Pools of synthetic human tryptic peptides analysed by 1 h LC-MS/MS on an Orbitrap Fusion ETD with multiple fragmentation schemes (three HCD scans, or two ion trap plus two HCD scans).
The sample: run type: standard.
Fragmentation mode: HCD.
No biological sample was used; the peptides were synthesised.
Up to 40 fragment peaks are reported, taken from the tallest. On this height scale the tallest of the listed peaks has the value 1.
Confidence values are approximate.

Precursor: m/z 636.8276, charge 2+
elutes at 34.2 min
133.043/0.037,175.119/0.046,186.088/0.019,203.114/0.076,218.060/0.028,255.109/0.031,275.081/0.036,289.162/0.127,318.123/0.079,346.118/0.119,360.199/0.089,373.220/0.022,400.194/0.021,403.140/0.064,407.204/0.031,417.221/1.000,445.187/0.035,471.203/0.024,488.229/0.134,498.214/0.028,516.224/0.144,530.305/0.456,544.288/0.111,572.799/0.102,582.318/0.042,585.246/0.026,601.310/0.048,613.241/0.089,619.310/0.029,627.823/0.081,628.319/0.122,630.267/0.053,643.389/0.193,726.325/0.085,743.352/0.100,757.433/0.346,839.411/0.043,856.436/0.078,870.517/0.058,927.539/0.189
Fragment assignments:
* 417.221 = y4
* 530.305 = y5
* 757.433 = y7
* 643.389 = y6
* 927.539 = y9
* 516.224 = b6
* 488.229 = a6
* 289.162 = y2
* 628.319 = precursor-17^2
* 346.118 = b4
* 544.288 = y10^2
* 572.799 = y11^2
* 743.352 = b8
* 613.241 = b7-17
* 360.199 = y3
* 726.325 = b8-17
* 627.823 = precursor-18^2
* 318.123 = a4
* 856.436 = b9
* 403.140 = b5
* 870.517 = y8
* 630.267 = b7
* 601.310 = y12^2
* 175.119 = y1
* 839.411 = b9-17
* 133.043 = imm(C(cam))
* 275.081 = internal GGC(cam)
* 445.187 = internal C(cam)GLN
* 498.214 = b6-18
* 218.060 = internal GC(cam)
* 400.194 = y4-17
* 186.088 = b3
Putative peptide: AGGC(cam)GLNLIGANR - confident, 99%
PTMs: carbamidomethylation on C4
Molecular formula: C51H89N19O17S
Bonds covered: 12 of 12